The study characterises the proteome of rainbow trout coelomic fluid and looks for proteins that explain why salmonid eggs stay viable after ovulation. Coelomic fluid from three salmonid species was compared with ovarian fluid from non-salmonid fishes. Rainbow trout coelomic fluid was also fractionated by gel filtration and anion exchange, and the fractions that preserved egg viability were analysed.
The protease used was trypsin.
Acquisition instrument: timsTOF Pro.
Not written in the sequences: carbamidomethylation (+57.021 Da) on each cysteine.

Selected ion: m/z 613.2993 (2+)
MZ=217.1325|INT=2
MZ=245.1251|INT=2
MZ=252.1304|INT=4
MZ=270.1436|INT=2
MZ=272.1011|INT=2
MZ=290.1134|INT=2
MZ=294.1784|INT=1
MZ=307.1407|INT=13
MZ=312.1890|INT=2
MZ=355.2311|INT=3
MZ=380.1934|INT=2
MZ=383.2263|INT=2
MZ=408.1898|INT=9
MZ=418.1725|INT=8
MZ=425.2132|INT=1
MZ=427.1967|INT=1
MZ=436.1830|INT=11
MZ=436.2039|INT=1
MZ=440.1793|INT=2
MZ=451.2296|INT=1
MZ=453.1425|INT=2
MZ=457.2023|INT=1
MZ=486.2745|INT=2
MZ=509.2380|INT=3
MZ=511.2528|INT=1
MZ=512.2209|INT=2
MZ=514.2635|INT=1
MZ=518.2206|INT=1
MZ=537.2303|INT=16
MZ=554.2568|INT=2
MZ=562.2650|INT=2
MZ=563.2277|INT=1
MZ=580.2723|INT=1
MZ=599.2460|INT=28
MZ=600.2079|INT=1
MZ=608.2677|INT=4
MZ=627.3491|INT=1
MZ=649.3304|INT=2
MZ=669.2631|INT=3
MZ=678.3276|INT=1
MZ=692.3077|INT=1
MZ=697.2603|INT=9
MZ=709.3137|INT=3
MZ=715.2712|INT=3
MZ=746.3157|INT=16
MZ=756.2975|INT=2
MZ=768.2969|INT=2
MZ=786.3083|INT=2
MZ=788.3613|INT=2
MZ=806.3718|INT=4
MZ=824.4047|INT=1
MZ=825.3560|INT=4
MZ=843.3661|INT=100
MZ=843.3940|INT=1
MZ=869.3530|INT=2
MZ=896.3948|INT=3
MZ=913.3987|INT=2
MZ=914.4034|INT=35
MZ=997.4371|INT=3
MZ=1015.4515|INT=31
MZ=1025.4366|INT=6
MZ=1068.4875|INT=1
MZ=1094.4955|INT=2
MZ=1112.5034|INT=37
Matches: {"IPTAPFYECK": 0.99}
Modifications: only the fixed ones
Chemical formula: C57H84N12O16S
Precursor error: -0.7 ppm
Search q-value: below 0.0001
Precursor neutral mass: 1224.584 Da
Order not shown by the fragments: C9-K10
Peak assignments:
MZ=217.1325|INT=2 int. PF-CO
MZ=245.1251|INT=2 int. PF
MZ=252.1304|INT=4 unknown
MZ=270.1436|INT=2 int. PTA
MZ=272.1011|INT=2 unknown
MZ=290.1134|INT=2 y2-NH3
MZ=294.1784|INT=1 b3-H2O
MZ=307.1407|INT=13 y2
MZ=312.1890|INT=2 b3
MZ=355.2311|INT=3 a4
MZ=380.1934|INT=2 unknown
MZ=383.2263|INT=2 b4
MZ=408.1898|INT=9 int. PFY
MZ=418.1725|INT=8 y3-H2O
MZ=425.2132|INT=1 unknown
MZ=427.1967|INT=1 unknown
MZ=436.1830|INT=11 y3
MZ=436.2039|INT=1 unknown
MZ=440.1793|INT=2 int. FYE
MZ=451.2296|INT=1 unknown
MZ=453.1425|INT=2 int. YEC
MZ=457.2023|INT=1 unknown
MZ=486.2745|INT=2 unknown
MZ=509.2380|INT=3 unknown
MZ=511.2528|INT=1 unknown
MZ=512.2209|INT=2 unknown
MZ=514.2635|INT=1 int. PTAPF
MZ=518.2206|INT=1 unknown
MZ=537.2303|INT=16 int. PFYE
MZ=554.2568|INT=2 unknown
MZ=562.2650|INT=2 unknown
MZ=563.2277|INT=1 unknown
MZ=580.2723|INT=1 unknown
MZ=599.2460|INT=28 y4
MZ=600.2079|INT=1 int. FYEC
MZ=608.2677|INT=4 unknown
MZ=627.3491|INT=1 b6
MZ=649.3304|INT=2 unknown
MZ=669.2631|INT=3 unknown
MZ=678.3276|INT=1 unknown
MZ=692.3077|INT=1 unknown
MZ=697.2603|INT=9 int. PFYEC
MZ=709.3137|INT=3 unknown
MZ=715.2712|INT=3 unknown
MZ=746.3157|INT=16 y5
MZ=756.2975|INT=2 unknown
MZ=768.2969|INT=2 unknown
MZ=786.3083|INT=2 unknown
MZ=788.3613|INT=2 unknown
MZ=806.3718|INT=4 unknown
MZ=824.4047|INT=1 unknown
MZ=825.3560|INT=4 y6-H2O
MZ=843.3661|INT=100 y6
MZ=843.3940|INT=1 unknown
MZ=869.3530|INT=2 unknown
MZ=896.3948|INT=3 y7-H2O
MZ=913.3987|INT=2 unknown
MZ=914.4034|INT=35 y7
MZ=997.4371|INT=3 y8-H2O
MZ=1015.4515|INT=31 y8
MZ=1025.4366|INT=6 unknown
MZ=1068.4875|INT=1 unknown
MZ=1094.4955|INT=2 y9-H2O
MZ=1112.5034|INT=37 y9